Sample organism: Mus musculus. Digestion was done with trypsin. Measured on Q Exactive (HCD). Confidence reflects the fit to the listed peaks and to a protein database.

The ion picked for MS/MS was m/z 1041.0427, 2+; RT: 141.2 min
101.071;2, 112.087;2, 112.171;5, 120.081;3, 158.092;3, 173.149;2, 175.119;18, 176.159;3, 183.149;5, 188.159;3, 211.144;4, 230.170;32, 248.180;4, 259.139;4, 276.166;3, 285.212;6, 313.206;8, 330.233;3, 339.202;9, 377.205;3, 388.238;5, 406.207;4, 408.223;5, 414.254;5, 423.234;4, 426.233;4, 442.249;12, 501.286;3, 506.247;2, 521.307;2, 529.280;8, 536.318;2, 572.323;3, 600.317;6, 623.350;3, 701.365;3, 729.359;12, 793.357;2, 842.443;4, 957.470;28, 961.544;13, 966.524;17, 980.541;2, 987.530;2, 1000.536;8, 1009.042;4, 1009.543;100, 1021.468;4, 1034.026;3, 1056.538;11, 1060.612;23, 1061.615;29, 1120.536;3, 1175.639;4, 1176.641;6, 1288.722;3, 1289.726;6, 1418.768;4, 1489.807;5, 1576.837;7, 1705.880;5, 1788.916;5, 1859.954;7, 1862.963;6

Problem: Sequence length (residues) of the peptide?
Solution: Its length is 16 residues.

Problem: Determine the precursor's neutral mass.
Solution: 2080.071 Da; that is (m/z − 1.00728) times 2.

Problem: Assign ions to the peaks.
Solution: 175.119 [y1], 276.166 [y2], 423.234 [y3], 536.318 [y4], 623.350 [y5], 961.544 [y8], 1060.612 [y9], 1175.639 [y10], 1288.722 [y11], 377.205 [b1], 506.247 [b2], 793.357 [b5], 1021.468 [b7], 1120.536 [b8], 158.092 [y1-NH3], 259.139 [y2-NH3], 406.207 [y3-NH3], 442.249 [b2-CH4SO], 529.280 [b3-CH4SO], 600.317 [b4-CH4SO], 729.359 [b5-CH4SO], 842.443 [b6-CH4SO], 957.470 [b7-CH4SO], 1056.538 [b8-CH4SO], 1009.042 [precursor-CH4SO^2+], 339.202 [internal PIQ], 426.233 [internal PIQS], 101.071 [imm Q], 112.087 [imm R-NH3], 120.081 [imm F], 230.170 [cleaved tag], 1061.615 [y9 iso1]

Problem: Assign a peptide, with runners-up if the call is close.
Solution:
1. [+229.1629]-M[+15.9949]ESAELDVPIQSIFTR, probability 0.99

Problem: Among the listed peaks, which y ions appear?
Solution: y1, y2, y3, y4, y5, y8, y9, y10 and y11.

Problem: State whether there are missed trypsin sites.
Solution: Zero.